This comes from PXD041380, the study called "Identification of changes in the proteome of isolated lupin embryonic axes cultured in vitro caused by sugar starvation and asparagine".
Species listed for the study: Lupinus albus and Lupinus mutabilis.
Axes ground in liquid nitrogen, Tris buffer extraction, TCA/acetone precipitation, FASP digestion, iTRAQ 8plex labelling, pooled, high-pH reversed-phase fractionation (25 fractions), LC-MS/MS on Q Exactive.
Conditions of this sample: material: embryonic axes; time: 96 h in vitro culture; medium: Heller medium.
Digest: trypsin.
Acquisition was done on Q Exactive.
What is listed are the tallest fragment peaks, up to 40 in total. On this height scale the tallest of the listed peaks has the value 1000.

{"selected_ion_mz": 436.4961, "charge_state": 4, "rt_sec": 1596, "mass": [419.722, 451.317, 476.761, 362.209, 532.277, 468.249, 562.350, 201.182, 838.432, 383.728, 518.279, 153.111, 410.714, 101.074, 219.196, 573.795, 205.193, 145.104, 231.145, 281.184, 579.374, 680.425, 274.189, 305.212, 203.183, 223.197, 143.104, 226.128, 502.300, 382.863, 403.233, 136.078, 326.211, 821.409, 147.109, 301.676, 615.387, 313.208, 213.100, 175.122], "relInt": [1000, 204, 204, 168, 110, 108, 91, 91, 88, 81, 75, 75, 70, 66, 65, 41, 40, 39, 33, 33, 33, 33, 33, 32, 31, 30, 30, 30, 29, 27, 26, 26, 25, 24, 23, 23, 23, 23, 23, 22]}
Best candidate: (itraq8)-RFDDPQTQK(itraq8)
Conf.: 99%
Modifications: an iTRAQ 8-plex tag on the N-terminus and an iTRAQ 8-plex tag on K9; Precursor mass error: -1.1 ppm; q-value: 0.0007; Stretches of unproven order: R1-D3
Fragment annotation: tag ion = 305.212, b3^2+ = 362.209, b4-H2O^2+ = 410.714, b4^2+ = 419.722, y1 = 451.317, b5^2+ = 468.249, b6^2+ = 532.277, y2-NH3 = 562.350, b7-H2O^2+ = 573.795, y2 = 579.374, y3 = 680.425, b4-NH3 = 821.409, b4 = 838.432